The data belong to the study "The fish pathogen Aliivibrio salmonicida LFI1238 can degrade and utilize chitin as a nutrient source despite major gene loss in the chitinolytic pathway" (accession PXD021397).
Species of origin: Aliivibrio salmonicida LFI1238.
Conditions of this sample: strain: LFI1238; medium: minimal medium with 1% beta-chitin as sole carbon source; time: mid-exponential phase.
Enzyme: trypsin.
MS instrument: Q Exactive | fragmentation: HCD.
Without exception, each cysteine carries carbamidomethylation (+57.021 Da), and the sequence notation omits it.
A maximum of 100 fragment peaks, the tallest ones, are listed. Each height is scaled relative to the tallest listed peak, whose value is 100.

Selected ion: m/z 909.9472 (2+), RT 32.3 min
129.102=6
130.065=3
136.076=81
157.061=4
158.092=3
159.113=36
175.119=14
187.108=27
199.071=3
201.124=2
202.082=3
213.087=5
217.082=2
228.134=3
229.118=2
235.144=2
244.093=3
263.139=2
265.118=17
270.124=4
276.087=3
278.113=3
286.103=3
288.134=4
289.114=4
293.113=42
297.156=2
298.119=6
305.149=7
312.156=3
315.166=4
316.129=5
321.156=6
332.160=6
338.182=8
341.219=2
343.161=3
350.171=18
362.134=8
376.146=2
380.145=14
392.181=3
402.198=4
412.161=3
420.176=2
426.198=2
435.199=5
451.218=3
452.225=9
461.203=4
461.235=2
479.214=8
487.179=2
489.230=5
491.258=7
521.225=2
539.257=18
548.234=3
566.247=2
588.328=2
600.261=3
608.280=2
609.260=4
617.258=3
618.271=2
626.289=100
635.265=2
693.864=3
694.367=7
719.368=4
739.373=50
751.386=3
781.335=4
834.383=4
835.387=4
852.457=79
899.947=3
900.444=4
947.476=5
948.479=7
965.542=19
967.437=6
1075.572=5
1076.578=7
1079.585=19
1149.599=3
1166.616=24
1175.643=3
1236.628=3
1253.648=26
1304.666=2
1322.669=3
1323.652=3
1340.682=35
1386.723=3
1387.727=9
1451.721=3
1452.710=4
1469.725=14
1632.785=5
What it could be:
  SVYESSSNILISSNYR (99%)
Elemental formula: C78H123N21O29 | Matched intensity: 81% | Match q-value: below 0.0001 | Source protein: NAD dependent epimerase/dehydratase (VSAL_I3029, B6EHD6) | Protein positions: 302-317 | Species: Aliivibrio salmonicida | Measured neutral mass: 1817.880 Da | Residues the ladder does not order: S1-V2
Fragment matches:
Imm-Y 136.076
y1-NH3 158.092
a2 159.113
y1 175.119
b2 187.108
int ES-H2O 199.071
int IS 201.124
int SN 202.082
int ES 217.082
int NI 228.134
int VY-CO 235.144
int VY 263.139
int YE-CO 265.118
int NY 278.113
int SSN 289.114
int YE 293.113
int SNI-H2O 297.156
int SNI 315.166
y2-NH3 321.156
b3-H2O 332.160
y2 338.182
int NIL 341.219
b3 350.171
int YES-H2O 362.134
int SSSN 376.146
int YES 380.145
int VYE 392.181
int SSNI 402.198
y3-NH3 435.199
a4 451.218
y3 452.225
b4-H2O 461.203
b4 479.214
y4 539.257
b5-H2O 548.234
b5 566.247
y5-H2O 608.280
y5-NH3 609.260
y5 626.289
b6-H2O 635.265
y6 739.373
y7 852.457
y8 965.542
b9 967.437
y9 1079.585
y10-NH3 1149.599
y10 1166.616
y11-NH3 1236.628
y11 1253.648
y12-H2O 1322.669
y12-NH3 1323.652
y12 1340.682
y13-H2O 1451.721
y13 1469.725
y14 1632.785